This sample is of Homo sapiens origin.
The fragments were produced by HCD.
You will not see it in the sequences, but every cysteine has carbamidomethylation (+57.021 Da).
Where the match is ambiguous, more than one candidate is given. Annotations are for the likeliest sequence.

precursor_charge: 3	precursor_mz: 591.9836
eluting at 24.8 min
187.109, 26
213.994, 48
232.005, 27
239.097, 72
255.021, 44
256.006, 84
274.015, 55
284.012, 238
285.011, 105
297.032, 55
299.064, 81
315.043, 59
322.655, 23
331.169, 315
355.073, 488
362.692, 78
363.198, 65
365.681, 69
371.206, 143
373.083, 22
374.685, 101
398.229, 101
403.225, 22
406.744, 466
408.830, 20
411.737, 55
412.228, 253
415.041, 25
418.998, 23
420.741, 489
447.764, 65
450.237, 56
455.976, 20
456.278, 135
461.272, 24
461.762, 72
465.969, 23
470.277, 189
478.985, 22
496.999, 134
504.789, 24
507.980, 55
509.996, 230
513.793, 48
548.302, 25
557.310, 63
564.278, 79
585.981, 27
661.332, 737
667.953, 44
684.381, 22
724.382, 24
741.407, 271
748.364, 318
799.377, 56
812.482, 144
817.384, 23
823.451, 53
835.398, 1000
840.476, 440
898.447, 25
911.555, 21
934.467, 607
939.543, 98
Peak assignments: 363.198 y3+ | 450.237 y4+ | 564.278 y5+ | 661.332 y6+ | 331.169 y6++ | 748.364 y7+ | 374.685 y7++ | 835.398 y8+ | 934.467 y9+ | 684.381 b6+ | 741.407 b7+ | 371.206 b7++ | 840.476 b8+ | 420.741 b8++ | 939.543 b9+ | 470.277 b9++ | 513.793 b10++ | 557.310 b11++ | 322.655 y6-NH3++ | 365.681 y7-H2O++ | 817.384 y8-H2O+ | 724.382 b7-NH3+ | 362.692 b7-NH3++ | 823.451 b8-NH3+ | 411.737 b8-H2O++ | 412.228 b8-NH3++ | 461.272 b9-H2O++ | 461.762 b9-NH3++ | 504.789 b10-H2O++ | 548.302 b11-H2O++ | 812.482 a8+ | 911.555 a9+ | 585.981 p-H2O+++ | 187.109 internal-VS
Rank 1: KRPTSNGVVSSPNSTSR
Chance of being right: 0.99
Share of listed intensity explained: 68%
Cleavages seen: 9 of 16
Protein: SUZ RNA-binding domain-containing (SZRD1, Q7Z422)
Protein positions: 64-80
Organism: Homo sapiens
Neutral mass: 1772.929 Da